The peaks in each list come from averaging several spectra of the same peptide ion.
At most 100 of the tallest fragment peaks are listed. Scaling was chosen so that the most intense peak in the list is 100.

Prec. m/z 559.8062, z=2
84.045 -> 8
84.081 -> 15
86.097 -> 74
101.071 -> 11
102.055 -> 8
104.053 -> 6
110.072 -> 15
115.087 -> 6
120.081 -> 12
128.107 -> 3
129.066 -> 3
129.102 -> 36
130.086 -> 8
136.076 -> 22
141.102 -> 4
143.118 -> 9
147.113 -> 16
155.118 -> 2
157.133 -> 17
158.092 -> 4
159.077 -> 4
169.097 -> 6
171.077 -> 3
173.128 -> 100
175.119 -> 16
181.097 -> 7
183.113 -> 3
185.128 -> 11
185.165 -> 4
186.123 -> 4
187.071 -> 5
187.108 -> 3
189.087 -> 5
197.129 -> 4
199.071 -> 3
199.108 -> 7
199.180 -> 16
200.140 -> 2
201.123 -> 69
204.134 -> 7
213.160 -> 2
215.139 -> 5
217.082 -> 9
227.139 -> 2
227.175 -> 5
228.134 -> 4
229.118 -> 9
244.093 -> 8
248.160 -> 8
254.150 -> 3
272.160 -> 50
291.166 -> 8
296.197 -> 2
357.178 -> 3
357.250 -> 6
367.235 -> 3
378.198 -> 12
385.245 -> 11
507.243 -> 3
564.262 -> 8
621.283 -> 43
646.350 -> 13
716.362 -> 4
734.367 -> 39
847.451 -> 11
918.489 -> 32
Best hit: TVAILGGESSGK - 99%
Theoretical neutral mass: 1117.5979 Da | Intensity explained: 78% | Protein match: Trifunctional NAD biosynthesis/regulator protein NadR (nadR, P27278) | Protein positions: 233-244 | Protein's organism: Escherichia coli
Labelled peaks:
84.045 → imm. E-H2O
84.081 → imm. K-NH3
86.097 → imm. L/I
102.055 → imm. E
129.102 → y1-H2O+
130.086 → y1-NH3+
147.113 → y1+
157.133 → int(AI-CO)
159.077 → int(GE-CO)
173.128 → a2+
183.113 → b2-H2O+
185.128 → int(AI)
186.123 → y2-H2O+
187.071 → int(GE)
187.108 → y2-NH3+
189.087 → int(ES-CO)
199.071 → int(ES-H2O)
199.180 → int(IL-CO)
201.123 → b2+
204.134 → y2+
217.082 → int(ES)
227.175 → int(IL)
228.134 → int(LGG)
244.093 → int(GGE)
254.150 → b3-H2O+
272.160 → b3+
291.166 → y3+
357.178 → int(LGGE)
357.250 → a4+
367.235 → b4-H2O+
378.198 → y4+
385.245 → b4+
507.243 → y5+
564.262 → y6+
621.283 → y7+
716.362 → y8-H2O+
734.367 → y8+
847.451 → y9+
918.489 → y10+

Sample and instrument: Organism of origin: Escherichia coli. Fragmentation type: HCD.